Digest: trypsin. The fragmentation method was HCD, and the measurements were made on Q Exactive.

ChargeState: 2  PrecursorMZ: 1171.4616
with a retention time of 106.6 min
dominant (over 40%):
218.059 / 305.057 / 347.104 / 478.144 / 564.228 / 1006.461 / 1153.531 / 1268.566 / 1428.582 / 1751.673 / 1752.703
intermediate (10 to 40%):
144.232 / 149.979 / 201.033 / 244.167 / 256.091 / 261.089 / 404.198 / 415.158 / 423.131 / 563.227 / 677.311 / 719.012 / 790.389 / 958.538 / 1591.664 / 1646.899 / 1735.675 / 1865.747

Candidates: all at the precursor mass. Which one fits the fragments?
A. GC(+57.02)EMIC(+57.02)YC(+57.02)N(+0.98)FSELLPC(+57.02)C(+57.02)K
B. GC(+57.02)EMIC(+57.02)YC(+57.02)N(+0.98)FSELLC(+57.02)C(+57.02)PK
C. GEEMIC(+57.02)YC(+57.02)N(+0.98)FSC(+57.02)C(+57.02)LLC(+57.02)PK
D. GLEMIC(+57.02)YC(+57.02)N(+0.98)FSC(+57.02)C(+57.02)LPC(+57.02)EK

B, namely GC(+57.02)EMIC(+57.02)YC(+57.02)N(+0.98)FSELLC(+57.02)C(+57.02)PK. Ion matches (b and y): 12 for A, 14 for B, 3 for C and 0 for D.

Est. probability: 99%
Interpreted peaks: b2 218.059, y2 244.167, internal EM 261.089, b3 347.104, y3 404.198, internal C(+57.02)N(+0.98)F 423.131, b4 478.144, y4 564.228, y5 677.311, y6 790.389, y8 1006.461, y9 1153.531, y10 1268.566, y11 1428.582, y12 1591.664, y13 1751.673